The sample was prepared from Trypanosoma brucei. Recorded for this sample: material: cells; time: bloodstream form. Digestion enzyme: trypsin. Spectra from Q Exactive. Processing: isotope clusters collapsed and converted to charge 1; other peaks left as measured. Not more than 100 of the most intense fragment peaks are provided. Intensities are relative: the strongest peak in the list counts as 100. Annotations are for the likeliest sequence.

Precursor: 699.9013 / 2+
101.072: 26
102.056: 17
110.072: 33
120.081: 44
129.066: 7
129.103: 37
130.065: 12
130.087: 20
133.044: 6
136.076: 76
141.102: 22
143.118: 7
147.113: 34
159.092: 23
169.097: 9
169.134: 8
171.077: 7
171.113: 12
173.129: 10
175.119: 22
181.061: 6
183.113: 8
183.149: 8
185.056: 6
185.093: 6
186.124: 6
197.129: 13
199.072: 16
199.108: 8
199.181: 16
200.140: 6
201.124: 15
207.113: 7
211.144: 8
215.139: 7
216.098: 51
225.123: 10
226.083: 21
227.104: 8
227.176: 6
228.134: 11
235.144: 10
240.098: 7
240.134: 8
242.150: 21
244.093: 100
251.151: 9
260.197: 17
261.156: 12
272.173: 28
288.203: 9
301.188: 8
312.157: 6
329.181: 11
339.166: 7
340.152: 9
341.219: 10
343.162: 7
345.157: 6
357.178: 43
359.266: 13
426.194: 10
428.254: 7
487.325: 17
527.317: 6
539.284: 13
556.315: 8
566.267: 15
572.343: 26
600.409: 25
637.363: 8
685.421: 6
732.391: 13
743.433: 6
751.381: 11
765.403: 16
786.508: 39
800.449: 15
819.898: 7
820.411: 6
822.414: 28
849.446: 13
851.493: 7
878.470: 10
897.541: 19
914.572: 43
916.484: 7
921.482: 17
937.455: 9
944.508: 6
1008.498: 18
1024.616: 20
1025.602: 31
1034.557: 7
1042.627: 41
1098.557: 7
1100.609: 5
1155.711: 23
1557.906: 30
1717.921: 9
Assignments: {"b2": 244.093, "a2": 216.098, "y8": 914.572, "b3": 357.178, "y9": 1042.627, "y7": 786.508, "y1-H2O": 129.103, "y1": 147.113, "y9-NH3": 1025.602, "immonium Q": 101.072, "y5": 600.409, "y10": 1155.711, "b2-H2O": 226.083, "y9-H2O": 1024.616, "y1-NH3": 130.087, "y8-NH3": 897.541, "immonium E": 102.056, "y4": 487.325, "y2": 260.197, "y3": 359.266, "a3": 329.181, "internal-VLQ": 341.219, "b3-NH3": 340.152, "internal-QSVL": 428.254, "b3-H2O": 339.166}
Best candidate: NEIQQSVLQVLK (prob. 99%)
Modified residues: none
Elemental formula: C61H107N17O20
Monoisotopic mass: 1397.7878 Da
Share of listed intensity explained: 42%
Source protein: Retrotransposon hotspot (RHS) protein 1 (Tb927.5.295b, B2ZWB7)
Residues: 649-660
Protein's organism: Trypanosoma brucei
Observed mass: 1397.788 Da
Order not fixed by the main ion series: N1-E2, S6-V7